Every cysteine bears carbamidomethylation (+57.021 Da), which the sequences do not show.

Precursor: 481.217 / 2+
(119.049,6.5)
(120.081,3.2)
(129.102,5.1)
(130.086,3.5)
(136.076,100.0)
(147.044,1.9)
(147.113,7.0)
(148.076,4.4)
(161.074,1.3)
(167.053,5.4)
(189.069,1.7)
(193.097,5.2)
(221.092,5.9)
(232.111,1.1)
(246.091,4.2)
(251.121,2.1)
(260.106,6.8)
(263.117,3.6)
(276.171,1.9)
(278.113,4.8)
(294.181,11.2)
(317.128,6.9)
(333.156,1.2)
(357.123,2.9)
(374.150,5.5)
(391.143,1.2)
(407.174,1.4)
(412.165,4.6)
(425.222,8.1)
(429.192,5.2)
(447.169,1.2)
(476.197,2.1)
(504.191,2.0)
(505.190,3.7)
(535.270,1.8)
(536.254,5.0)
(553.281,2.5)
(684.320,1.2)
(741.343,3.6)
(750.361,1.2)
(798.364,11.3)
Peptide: YGGMQMFK
Match probability: 99%
Mods: none; Elemental formula: C43H64N10O11S2; Calculated monoisotopic mass: 960.4197 Da; Bond coverage: 7 of 7
Ions assigned:
* 120.081 = imm. F
* 129.102 = y1-H2O
* 130.086 = y1-NH3
* 136.076 = imm. Y
* 147.113 = y1
* 161.074 = int(GM-CO)
* 189.069 = int(GM)
* 193.097 = a2
* 221.092 = b2
* 246.091 = int(GGM)
* 260.106 = b3-H2O
* 276.171 = y2-H2O
* 278.113 = b3
* 294.181 = y2
* 317.128 = int(GMQ)
* 374.150 = int(GGMQ)
* 391.143 = b4-H2O
* 407.174 = int(QMF)
* 425.222 = y3
* 535.270 = y4-H2O
* 536.254 = y4-NH3
* 553.281 = y4
* 684.320 = y5
* 741.343 = y6
* 798.364 = y7

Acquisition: Recorded for this sample: run type: standard. Precursors were fragmented using HCD. Origin: chemical peptide synthesis.